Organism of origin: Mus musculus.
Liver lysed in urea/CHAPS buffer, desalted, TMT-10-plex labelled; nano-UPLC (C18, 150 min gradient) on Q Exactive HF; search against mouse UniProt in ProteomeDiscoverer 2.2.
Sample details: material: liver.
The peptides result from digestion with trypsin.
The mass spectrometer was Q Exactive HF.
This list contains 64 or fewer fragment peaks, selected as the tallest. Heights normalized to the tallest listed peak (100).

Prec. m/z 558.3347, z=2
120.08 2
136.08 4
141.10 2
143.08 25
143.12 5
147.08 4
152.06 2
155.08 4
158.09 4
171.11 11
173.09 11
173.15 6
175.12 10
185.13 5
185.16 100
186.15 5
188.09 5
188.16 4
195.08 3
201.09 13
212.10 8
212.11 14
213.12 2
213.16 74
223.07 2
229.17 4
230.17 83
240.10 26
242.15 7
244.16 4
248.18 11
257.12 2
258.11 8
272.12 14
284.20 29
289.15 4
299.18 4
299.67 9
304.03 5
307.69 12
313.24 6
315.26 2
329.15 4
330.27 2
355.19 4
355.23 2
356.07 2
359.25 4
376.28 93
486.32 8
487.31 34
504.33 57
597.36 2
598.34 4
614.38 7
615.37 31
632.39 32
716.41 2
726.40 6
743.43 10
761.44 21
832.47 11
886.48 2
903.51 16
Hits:
* LVAAEQQK[+229.1629]: 0.99
Modifications: a TMT 6/10/11-plex tag on K8
Elemental formula: C46[13C]4H87N12[15N]O15
Theoretical neutral mass: 1114.6549 Da
Mass error: -0.1 ppm
Matched intensity: 81%
Protein's organism: Mus musculus
Residues whose order the peaks leave open: L1-V2
Marked peaks:
y1: 376.28
y2: 504.33
y3: 632.39
y4: 761.44
y5: 832.47
y6: 903.51
b2: 213.16
b3: 284.20
b4: 355.23
y1-NH3: 359.25
y2-H2O: 486.32
y2-NH3: 487.31
y3-H2O: 614.38
y3-NH3: 615.37
y4-H2O: 743.43
y6-NH3: 886.48
a2: 185.16
internal AA: 143.08
internal VA-CO: 143.12
internal VA: 171.11
internal AE-CO: 173.09
internal AE: 201.09
internal EQ-H2O: 240.10
internal VAA: 242.15
internal QQ: 257.12
internal EQ: 258.11
internal AAE: 272.12
internal AEQ: 329.15
intact tag: 230.17